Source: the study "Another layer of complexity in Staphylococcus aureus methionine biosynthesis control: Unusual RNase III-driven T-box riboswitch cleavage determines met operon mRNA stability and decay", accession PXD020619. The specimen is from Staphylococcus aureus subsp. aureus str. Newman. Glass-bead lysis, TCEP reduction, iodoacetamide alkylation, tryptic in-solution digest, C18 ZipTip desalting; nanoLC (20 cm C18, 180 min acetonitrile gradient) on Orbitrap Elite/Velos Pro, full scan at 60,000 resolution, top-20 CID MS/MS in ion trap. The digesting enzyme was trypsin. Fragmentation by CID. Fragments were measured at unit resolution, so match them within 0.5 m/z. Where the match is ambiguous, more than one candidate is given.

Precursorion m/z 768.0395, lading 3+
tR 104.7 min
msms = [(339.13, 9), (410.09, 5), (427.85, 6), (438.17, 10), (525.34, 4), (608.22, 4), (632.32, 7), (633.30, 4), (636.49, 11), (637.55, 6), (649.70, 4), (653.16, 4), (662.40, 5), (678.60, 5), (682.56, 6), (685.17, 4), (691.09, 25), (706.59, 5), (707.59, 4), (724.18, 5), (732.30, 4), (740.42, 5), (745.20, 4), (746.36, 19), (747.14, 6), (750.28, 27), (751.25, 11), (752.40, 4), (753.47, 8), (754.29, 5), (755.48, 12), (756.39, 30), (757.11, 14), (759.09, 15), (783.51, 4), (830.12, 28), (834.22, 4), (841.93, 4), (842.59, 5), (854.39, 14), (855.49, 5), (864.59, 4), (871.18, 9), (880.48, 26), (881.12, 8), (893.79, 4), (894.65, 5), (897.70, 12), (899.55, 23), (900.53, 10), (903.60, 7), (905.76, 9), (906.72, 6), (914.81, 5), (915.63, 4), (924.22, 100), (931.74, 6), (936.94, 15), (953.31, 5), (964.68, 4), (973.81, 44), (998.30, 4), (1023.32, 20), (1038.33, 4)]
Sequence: EQVVSTFMGN(+0.98)GLAIPHGTDEAK
Match confidence: 90%
Mods: deamidation on N10
Theoretical neutral mass: 2301.0947 Da
Species: Staphylococcus aureus
Annotation: 339.13 b3-H2O, 438.17 b4-H2O, 525.34 b5-H2O, 662.40 y13++, 691.09 y14++, 756.39 y15++, 830.12 y16++, 841.93 b16++, 854.39 y8, 855.49 y8 iso1, 880.48 y17++, 924.22 y18++, 973.81 y19++, 1023.32 y20++